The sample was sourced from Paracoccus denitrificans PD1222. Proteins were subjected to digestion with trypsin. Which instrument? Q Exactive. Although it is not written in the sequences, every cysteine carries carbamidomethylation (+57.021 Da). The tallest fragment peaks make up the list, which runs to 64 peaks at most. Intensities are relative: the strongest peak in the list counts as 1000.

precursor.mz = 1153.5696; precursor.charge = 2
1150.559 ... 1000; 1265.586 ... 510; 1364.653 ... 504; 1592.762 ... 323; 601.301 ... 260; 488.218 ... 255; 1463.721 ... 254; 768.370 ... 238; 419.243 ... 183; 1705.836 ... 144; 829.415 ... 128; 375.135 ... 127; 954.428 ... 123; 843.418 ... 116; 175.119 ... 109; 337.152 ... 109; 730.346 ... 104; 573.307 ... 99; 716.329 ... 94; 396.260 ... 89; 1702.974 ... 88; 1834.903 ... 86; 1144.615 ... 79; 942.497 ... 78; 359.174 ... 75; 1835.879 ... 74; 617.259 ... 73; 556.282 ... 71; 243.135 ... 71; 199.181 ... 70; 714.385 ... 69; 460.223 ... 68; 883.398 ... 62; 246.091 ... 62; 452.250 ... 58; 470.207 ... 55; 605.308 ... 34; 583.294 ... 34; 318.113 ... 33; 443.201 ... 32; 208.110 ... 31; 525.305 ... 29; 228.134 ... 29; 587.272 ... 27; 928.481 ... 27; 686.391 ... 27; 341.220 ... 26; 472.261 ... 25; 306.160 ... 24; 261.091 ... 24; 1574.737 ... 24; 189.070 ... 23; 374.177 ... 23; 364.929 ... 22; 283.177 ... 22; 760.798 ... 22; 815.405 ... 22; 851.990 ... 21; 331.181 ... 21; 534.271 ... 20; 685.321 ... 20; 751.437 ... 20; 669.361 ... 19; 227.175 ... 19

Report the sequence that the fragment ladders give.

The precursor is at m/z 1153.5696, its charge is 2+, and its neutral mass is 2305.125 Da.

y ladder, starting at 19.018 for water plus a proton, read from the C-terminus:
y1 175.119: +156.101 = R
y2 306.160: +131.041 = M
y3 419.243: +113.083 = L/I
y4 534.271: +115.028 = D
y5 605.308: +71.037 = A
y6 768.370: +163.062 = Y
y7 883.398: +115.028 = D
y8 954.428: +71.030 = A
y10 1150.559: +196.131 = perhaps P + V (order unknown)
y11 1265.586: +115.027 = D
y12 1364.653: +99.067 = V
y13 1463.721: +99.068 = V
y14 1592.762: +129.041 = E
y15 1705.836: +113.074 = L/I
Spacing between the final y ion and MH+: 600.30 = a gap, not read here

Take a proton (1.007) as the start and read the b series from the N-terminus:
b2 227.175: +226.168 = maybe L/I + L/I
b(n) 341.220: +114.045 = maybe N, or G + G
b(n) 472.261: +131.041 = M
b(n) 601.301: +129.040 = E
b(n) 714.385: +113.084 = L/I
b(n) 942.497: +228.112 = perhaps D + L/I, or E + V, or M + P (order unknown)

What the steps support is <gap 226.168><gap 114.045>MELEVVD<gap 196.131>ADYADLMR; they leave the rest open. Read L as L or I.

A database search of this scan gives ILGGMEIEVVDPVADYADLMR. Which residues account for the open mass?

226.168 Da is IL, whose residues add up to 226.168.
114.045 Da is GG, whose residues add up to 114.043.
196.131 Da is PV, whose residues add up to 196.121.
The whole peptide comes to 2305.133 Da, against 2305.125 measured.

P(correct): 99%
Fragment ions: 175.119 [y1]; 189.070 [int. GM]; 199.181 [a2]; 227.175 [b2]; 228.134 [int. LGG]; 243.135 [int. EI]; 246.091 [int. GGM]; 261.091 [int. ME]; 306.160 [y2]; 318.113 [int. GME]; 341.220 [b4]; 359.174 [int. LGGM]; 374.177 [int. MEI]; 375.135 [int. GGME]; 419.243 [y3]; 472.261 [b5]; 534.271 [y4]; 573.307 [a6]; 583.294 [b6-H2O]; 601.301 [b6]; 605.308 [y5]; 686.391 [a7]; 714.385 [b7]; 768.370 [y6]; 883.398 [y7]; 942.497 [b9]; 954.428 [y8]; 1150.559 [y10]; 1265.586 [y11]; 1364.653 [y12]; 1463.721 [y13]; 1592.762 [y14]; 1705.836 [y15]; 1834.903 [y16]